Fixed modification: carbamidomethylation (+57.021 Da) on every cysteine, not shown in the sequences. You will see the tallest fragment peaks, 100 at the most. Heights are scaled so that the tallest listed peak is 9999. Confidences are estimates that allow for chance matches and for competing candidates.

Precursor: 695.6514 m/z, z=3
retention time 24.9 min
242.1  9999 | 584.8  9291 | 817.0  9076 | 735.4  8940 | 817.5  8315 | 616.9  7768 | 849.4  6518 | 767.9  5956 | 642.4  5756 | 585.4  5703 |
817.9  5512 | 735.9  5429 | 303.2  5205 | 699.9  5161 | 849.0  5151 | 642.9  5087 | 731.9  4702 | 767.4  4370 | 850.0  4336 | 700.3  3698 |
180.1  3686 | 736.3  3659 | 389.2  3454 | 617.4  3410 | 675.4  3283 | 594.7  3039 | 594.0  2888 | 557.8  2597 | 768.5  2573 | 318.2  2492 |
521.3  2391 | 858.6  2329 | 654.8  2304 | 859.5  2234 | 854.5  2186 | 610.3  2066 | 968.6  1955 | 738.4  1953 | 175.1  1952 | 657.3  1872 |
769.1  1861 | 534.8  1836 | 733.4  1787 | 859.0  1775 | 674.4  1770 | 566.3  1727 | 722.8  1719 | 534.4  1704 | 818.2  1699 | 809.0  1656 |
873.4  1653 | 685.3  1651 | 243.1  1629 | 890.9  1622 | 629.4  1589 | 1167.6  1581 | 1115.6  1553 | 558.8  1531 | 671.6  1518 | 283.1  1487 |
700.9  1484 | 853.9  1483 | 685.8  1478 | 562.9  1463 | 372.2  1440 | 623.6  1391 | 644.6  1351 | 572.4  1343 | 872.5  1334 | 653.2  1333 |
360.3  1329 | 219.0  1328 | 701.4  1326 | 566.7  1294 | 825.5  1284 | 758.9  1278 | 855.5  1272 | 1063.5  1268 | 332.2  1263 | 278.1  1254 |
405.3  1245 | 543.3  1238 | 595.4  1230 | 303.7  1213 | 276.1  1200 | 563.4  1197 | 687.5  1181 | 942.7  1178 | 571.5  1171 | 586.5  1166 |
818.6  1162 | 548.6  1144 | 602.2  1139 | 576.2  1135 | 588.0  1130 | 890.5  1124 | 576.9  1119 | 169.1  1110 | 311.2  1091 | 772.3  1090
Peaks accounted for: y1 = 175.1, b3 = 242.1, y2 = 303.2, b4 = 389.2, y9 2+ or y14 3+ = 566.3, y10 2+ = 616.9, y11 2+ = 674.4, y12 2+ = 731.9, y5 = 735.4, b7 = 738.4, y13 2+ = 767.4, y14 2+ = 849.0
ID: AGLM(+15.99)YADDTPVEAM(+15.99)REQR
Conf.: 99%
Chemical formula: C85H137N25O32S2
Bond coverage: 9 of 17
Source protein: glutamate--tRNA ligase (CHLRE_11g467547v5, A8JF35)
Residues: 322-339
Observed mass: 2083.932 Da

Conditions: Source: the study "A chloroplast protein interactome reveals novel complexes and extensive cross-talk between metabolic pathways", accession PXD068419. This one is from Chlamydomonas reinhardtii. Recorded for this sample: material: cells; genotype: expressing Venus-3xFLAG-tagged chloroplast protein; treatment: anti-FLAG affinity purification; medium: TP medium, air bubbling, 150 umol photons m-2 s-1 light; extract: FLAG pull-down eluate, in-gel tryptic digest. Proteins were proteolysed with trypsin. The spectra were recorded on Orbitrap Fusion Lumos. Fragment tolerance: 0.5 m/z.